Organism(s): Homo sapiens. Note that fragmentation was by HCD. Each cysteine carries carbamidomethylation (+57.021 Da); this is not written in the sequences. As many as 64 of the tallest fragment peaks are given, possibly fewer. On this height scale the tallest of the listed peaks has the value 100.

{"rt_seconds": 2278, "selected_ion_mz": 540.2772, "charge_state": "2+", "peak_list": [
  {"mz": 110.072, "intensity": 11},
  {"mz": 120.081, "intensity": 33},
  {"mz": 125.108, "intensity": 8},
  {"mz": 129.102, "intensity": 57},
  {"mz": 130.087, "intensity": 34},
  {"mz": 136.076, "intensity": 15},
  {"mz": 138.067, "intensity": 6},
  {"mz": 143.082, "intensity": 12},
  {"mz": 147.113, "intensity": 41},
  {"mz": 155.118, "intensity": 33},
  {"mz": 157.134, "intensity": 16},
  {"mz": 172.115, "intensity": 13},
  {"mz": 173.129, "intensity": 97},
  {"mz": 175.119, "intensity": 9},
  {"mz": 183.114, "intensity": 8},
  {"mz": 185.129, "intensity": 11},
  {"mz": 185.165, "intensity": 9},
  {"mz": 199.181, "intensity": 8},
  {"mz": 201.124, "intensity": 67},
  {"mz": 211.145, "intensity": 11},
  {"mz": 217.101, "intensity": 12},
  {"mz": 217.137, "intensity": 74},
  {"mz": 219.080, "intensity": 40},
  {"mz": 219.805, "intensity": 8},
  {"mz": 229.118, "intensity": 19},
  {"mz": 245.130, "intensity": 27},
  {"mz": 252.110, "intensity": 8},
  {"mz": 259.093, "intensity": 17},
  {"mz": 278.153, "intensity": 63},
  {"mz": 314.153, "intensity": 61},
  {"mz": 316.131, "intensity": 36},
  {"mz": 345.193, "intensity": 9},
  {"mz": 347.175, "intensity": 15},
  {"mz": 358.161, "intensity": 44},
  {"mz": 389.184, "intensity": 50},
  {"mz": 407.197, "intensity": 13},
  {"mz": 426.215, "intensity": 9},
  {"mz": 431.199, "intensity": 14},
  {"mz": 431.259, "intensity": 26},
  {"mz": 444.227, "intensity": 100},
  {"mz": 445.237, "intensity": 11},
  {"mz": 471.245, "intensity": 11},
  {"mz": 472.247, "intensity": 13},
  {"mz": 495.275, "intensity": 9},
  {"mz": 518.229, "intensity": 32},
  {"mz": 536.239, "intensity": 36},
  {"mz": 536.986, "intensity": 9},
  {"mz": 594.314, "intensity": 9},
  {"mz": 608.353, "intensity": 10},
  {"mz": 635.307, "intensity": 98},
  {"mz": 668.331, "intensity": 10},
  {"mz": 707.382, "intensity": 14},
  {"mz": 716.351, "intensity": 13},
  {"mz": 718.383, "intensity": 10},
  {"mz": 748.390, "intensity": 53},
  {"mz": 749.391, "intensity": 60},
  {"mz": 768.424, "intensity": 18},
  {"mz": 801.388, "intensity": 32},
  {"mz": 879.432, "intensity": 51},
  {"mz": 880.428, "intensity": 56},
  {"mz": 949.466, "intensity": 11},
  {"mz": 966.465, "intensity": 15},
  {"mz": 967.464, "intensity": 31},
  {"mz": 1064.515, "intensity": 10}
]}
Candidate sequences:
  LSMIVEEMK: near certain
Theoretical neutral mass: 1078.5403 Da
Precursor mass error: -0.4 ppm
Matched intensity: 60%
Bonds covered: 8 of 8
Source protein: Scavenger receptor class A member 3 (SCARA3, Q6AZY7)
Protein's organism: Homo sapiens
Stretches of unproven order: none
Matched peaks:
y1	147.11
y2	278.15
y3	407.20
y4	536.24
y5	635.31
y6	748.39
y7	879.43
y8	966.47
b2	201.12
y1-H2O	129.10
y1-NH3	130.09
y3-H2O	389.18
y4-H2O	518.23
b2-H2O	183.11
b3-H2O	314.15
a2	173.13
int(MI-CO)	217.14
int(SM)	219.08
int(VE)	229.12
int(MI)	245.13
int(EE)	259.09
int(VEE)	358.16
int(IVEE)	471.25
y7 13C	880.43